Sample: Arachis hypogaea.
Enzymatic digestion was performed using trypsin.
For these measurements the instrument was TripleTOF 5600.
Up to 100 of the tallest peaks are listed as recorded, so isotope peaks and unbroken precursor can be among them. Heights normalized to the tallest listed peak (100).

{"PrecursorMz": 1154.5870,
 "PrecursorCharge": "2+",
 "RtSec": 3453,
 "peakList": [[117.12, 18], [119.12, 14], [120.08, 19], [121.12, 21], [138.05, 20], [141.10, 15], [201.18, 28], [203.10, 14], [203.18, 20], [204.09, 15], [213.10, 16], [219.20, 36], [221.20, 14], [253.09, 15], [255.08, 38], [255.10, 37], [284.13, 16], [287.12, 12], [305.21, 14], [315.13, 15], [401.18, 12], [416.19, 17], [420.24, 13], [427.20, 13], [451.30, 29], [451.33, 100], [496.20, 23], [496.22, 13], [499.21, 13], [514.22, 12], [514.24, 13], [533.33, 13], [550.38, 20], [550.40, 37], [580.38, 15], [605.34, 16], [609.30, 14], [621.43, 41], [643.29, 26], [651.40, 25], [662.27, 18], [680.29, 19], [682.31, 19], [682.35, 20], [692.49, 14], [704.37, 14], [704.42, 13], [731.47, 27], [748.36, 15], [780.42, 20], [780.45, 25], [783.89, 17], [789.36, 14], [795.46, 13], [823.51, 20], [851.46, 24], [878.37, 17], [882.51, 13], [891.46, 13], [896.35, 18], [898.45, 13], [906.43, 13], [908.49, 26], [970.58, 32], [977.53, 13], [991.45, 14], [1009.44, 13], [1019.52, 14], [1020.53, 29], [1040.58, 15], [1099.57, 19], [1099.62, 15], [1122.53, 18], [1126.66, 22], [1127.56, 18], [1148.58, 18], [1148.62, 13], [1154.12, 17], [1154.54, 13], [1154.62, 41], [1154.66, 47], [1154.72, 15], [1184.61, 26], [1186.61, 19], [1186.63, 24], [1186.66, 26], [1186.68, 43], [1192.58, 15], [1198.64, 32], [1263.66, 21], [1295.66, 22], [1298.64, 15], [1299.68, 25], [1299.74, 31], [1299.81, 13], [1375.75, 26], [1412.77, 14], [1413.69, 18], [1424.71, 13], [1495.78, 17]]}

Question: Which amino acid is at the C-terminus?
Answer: K = lysine.

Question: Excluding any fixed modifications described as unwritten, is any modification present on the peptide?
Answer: Yes. Modification list: an iTRAQ 8-plex tag on K18.

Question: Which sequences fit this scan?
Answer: TTGQEYSELLSEFMAAVK(+304.21) (99%)

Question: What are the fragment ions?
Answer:
y1: 451.33
y2: 550.40
y3: 621.43
y5: 823.51
y6: 970.58
y7: 1099.62
y8: 1186.63
y9: 1299.74
b2: 203.10
b6: 680.29
b8: 896.35
b9: 1009.44
b10: 1122.53
b5-H2O: 499.21
b6-H2O: 662.27
b8-H2O: 878.37
b9-H2O: 991.45
int. GQE: 315.13
intact tag: 305.21
reporter: 117.12
reporter: 119.12

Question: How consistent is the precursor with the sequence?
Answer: theoretical_mz=1154.5878; error=-0.7 ppm.

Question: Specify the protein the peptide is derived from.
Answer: Malic enzyme (Ahy_B05g074743, A0A444YZP5), residues 201 to 218.

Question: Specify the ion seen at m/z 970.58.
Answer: Peak m/z 970.58 -> y6: the last 6 residues (FMAAVK), charge 1+.